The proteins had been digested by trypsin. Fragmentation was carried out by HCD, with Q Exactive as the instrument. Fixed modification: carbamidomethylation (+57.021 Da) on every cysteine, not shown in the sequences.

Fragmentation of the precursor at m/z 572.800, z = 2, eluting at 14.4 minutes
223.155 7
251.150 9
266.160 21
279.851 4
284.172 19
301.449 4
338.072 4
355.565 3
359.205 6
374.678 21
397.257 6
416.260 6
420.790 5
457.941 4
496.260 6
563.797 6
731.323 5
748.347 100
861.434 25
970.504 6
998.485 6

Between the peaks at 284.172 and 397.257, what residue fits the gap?
The gap equals 113.085 and corresponds to leucine or isoleucine (L/I), which has a residue mass of 113.084.

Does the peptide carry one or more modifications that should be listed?
Nope.

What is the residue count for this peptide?
9 residues in total.

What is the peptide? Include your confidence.
TTRHHDLHK
Match confidence: confident, 99%

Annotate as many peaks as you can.
284.17 y2
397.26 y3
359.21 b3
496.26 b4
748.35 b6
374.68 b6^2
861.43 b7
998.49 b8
266.16 y2-H2O
731.32 b6-NH3
563.80 parent-H2O^2
223.16 int. LH-CO
251.15 int. LH

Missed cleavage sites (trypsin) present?
Total missed: 1 (after R3).

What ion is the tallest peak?
That's b6 at m/z 748.347, in other words the first 6 residues (TTRHHD), charge 1+.

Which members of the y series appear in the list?
y2 and y3.

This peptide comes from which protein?
Uncharacterized protein (LMXM_04_0050, E9AJY9), residues 123 to 131.